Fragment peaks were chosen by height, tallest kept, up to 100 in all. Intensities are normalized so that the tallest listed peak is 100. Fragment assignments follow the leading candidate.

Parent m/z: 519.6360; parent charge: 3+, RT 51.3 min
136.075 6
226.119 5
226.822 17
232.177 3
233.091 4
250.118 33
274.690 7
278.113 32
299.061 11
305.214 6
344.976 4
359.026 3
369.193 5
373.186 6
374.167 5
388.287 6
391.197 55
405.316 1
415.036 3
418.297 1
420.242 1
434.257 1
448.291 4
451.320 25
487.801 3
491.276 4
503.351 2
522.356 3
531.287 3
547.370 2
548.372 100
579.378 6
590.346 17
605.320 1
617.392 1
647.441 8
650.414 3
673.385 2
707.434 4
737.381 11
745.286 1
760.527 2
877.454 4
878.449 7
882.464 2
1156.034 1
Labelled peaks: y1 +K[TMTpro] = 451.320; y2 +A = 522.356; y3 +G = 579.378; y4 +A = 650.414; y5 +G = 707.434; b1 +[TMTpro]-E = 434.257; b2 +G = 491.276; b3 +V = 590.346; b4 +M[Oxidation] = 737.381; b4-CH4SO = 673.385; whole tag = 305.214
Match: [TMTpro]-EGVM[Oxidation]IGAGAK[TMTpro] - 0.99
Mods: a TMTpro tag on the N-terminus, oxidation on M4 and a TMTpro tag on K10
Share of listed intensity explained: 19%
Cleavages seen: 9 of 9
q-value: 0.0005
Observed mass: 1555.886 Da
Order not fixed by the main ion series: none

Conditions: Proteolysis: trypsin. The mass spectrometer used for acquisition was Orbitrap Fusion Lumos.